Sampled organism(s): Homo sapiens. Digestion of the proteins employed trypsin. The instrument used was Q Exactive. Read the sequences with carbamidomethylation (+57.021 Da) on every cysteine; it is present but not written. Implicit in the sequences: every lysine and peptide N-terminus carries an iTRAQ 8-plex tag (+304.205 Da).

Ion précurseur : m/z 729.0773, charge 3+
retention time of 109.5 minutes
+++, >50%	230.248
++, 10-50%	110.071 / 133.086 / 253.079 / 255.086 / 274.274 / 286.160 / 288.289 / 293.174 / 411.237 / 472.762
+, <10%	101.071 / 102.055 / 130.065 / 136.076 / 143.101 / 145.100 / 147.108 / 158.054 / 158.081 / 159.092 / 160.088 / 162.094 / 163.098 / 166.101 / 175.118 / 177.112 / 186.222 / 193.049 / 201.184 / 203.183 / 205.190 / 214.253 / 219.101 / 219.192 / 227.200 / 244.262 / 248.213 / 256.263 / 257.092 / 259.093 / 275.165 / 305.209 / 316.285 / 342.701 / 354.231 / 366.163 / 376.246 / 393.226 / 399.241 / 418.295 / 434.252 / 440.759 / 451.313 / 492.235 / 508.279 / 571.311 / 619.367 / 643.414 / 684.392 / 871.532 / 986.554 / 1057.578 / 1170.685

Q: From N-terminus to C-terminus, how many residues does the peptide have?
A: Residue count: 16.

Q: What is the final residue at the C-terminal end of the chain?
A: Arginine [R].

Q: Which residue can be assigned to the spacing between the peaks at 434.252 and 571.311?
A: A gap of 137.059 fits histidine (H), residue mass 137.059.

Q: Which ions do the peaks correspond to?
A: 175.118 y1, 643.414 y5, 871.532 y7, 986.554 y8, 1057.578 y9, 1170.685 y10, 434.252 b1, 571.311 b2, 286.160 b2++, 684.392 b3, 342.701 b3++, 399.241 b4++, 472.762 b5++, 508.279 b6++, 102.055 E immonium, 110.071 H immonium, 305.209 intact tag

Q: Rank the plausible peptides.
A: EHLLM[+15.9949]ALADLDELLIR, 0.99

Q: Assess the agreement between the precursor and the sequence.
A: Calc. m/z 729.0783, error -1.4 ppm.

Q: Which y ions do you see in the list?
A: y1, y5, y7, y8, y9 and y10.

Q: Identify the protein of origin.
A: Basement membrane-specific heparan sulfate proteoglycan core protein (HSPG2, P98160), residues 1479 to 1494.